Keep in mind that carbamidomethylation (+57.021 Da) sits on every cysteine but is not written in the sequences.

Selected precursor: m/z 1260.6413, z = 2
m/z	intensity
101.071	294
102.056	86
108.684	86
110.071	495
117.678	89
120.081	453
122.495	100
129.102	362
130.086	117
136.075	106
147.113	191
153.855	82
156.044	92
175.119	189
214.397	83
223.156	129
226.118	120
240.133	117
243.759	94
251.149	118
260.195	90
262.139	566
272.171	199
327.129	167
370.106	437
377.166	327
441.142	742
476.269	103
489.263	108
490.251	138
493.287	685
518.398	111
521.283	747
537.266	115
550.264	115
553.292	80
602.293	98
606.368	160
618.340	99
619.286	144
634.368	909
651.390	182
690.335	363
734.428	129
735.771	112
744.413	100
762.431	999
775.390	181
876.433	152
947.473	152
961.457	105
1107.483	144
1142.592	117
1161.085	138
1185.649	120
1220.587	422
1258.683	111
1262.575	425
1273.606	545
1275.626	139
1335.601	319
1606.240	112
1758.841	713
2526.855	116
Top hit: IVNGHLQPNLVDLCASVAELDDK, almost certain, 99%
Precursor error: -0.4 ppm
Organism: Homo sapiens
Neutral mass: 2519.268 Da
Order not fixed by the main ion series: I1-H5, P8-V11, S16-V17
Assigned peaks:
101.071: immonium Q
102.056: immonium E
110.071: immonium H
129.102: y1-H2O
130.086: y1-NH3
147.113: y1
223.156: HL-CO internal
226.118: QP internal
251.149: HL internal
262.139: y2
377.166: y3
490.251: y4
493.287: a5
521.283: b5
602.293: y11-NH3²⁺
619.286: y5
634.368: b6
690.335: y6
734.428: a7
744.413: b7-H2O
762.431: b7
876.433: y8
947.473: y9
1107.483: y10
1220.587: y11
1335.601: y12
1758.841: y16

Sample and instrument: Organism: Homo sapiens. Conditions of this sample: run type: fraction series; strain: HCCLM3; material: cells; health: hepatocellular carcinoma; method: Q Exactive, data-dependent LC-MS/MS. Fragmentation type: HCD.